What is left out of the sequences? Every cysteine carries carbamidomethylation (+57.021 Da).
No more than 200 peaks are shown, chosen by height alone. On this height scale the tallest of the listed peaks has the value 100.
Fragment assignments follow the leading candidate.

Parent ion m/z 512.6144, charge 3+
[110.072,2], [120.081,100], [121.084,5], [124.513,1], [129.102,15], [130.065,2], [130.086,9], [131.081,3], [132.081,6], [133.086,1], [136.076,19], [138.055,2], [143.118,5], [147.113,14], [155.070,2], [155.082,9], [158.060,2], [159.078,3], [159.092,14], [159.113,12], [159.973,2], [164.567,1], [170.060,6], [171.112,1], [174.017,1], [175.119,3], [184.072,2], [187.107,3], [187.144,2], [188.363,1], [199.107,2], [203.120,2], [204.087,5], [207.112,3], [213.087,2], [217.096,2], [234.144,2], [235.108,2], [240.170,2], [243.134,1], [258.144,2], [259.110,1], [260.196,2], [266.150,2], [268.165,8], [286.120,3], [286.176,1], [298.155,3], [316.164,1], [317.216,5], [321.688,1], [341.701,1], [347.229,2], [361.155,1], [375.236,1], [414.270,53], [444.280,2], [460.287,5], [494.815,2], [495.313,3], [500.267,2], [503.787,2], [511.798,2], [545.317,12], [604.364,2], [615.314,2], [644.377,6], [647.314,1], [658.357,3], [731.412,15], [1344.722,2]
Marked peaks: 147.113 -> y1+ +K; 260.196 -> y2+ +L; 317.216 -> y3+ +G; 159.113 -> y3++; 414.270 -> y4+ +P; 545.317 -> y5+ +M; 644.377 -> y6+ +V; 731.412 -> y7+ +S; 658.357 -> b5+; 129.102 -> y1-H2O+; 130.086 -> y1-NH3+; 298.155 -> b2-NH3+; 143.118 -> int. GL-CO; 155.082 -> int. PG; 171.112 -> int. GL; 187.107 -> int. SV; 207.112 -> int. FS-CO; 217.096 -> int. FS-H2O; 235.108 -> int. FS; 258.144 -> int. KE; 268.165 -> int. PGL; 286.120 -> int. MPG; 120.081 -> immonium F; 159.092 -> immonium W; 121.084 -> immonium F isotope
Best match: WKETLFSVMPGLK
Conf.: high, 99%
Modified residues: none
Calculated mass: 1534.8218 Da
Explained intensity: 73%
Protein: Inter-alpha-trypsin inhibitor heavy chain H4 (ITIH4, Q14624)
Residues: 814-826
Neutral mass: 1534.821 Da
Residues the ladder does not order: W1-L5

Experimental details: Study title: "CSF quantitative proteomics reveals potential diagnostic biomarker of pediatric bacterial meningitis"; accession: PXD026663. The sample was prepared from Homo sapiens. Label-free proteomics of cerebrospinal fluid from children with bacterial meningitis, viral meningitis and non-infected hospital controls. The aim is to find proteins that distinguish bacterial meningitis from the other groups as diagnostic biomarkers. Conditions of this sample: material: cerebrospinal fluid. Peptides were produced with trypsin as the protease. The data come from Q Exactive. Where isotope peaks gave a fragment's charge, it was converted to its singly charged m/z.